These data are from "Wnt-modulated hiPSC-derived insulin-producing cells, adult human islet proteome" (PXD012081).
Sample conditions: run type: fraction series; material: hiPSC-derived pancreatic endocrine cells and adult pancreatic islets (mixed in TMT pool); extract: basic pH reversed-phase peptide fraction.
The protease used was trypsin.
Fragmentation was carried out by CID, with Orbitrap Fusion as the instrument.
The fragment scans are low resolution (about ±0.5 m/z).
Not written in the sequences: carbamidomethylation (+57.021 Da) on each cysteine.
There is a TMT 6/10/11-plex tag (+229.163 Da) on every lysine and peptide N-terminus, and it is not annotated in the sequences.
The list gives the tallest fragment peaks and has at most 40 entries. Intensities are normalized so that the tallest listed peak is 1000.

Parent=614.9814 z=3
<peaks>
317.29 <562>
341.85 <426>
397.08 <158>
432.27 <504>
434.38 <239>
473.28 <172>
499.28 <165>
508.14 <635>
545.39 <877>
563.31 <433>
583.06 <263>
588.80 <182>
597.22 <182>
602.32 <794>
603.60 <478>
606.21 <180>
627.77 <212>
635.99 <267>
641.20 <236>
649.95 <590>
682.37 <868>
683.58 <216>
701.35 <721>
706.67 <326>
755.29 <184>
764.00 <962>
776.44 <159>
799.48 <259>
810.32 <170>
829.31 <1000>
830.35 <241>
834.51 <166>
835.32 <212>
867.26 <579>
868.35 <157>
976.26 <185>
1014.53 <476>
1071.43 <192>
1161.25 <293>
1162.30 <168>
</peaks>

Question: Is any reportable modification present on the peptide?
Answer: The answer is no.

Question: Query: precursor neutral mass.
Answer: In daltons, 1841.922, from (m/z − 1.00728) × 3.

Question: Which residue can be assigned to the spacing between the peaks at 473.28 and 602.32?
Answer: Peak-to-peak difference 129.04; matches glutamate (E), residue mass 129.04.

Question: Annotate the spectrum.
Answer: y3 +AAR 317.29 | y4 +D 432.27 | y5 +L 545.39 | y6 +H 682.37 | y6²⁺ 341.85 | y7 +Q 810.32 | y8 +G 867.26 | y8²⁺ 434.38 | y9 +F 1014.53 | y9²⁺ 508.14 | b2 +NE 473.28 | b3 +E 602.32 | b4 +V 701.35 | b5 +Q 829.31 | b6 +F 976.26 | b9²⁺ +GQH 649.95 | b10²⁺ +L 706.67 | b11²⁺ +D 764.00 | b12²⁺ +A 799.48 | b13²⁺ +A 835.32 | b5 M+1 830.35 | y8 M+1 868.35

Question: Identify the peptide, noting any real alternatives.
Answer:
1. NEEVQFGQHLDAAR | firm

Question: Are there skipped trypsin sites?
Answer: It has none.

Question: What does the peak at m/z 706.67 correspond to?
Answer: The peak at m/z 706.67 is the ion b10²⁺, which here means the first 10 residues (NEEVQFGQHL), charge 2+.

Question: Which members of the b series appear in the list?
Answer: b2, b3, b4, b5, b6, b9, b10, b11, b12 and b13.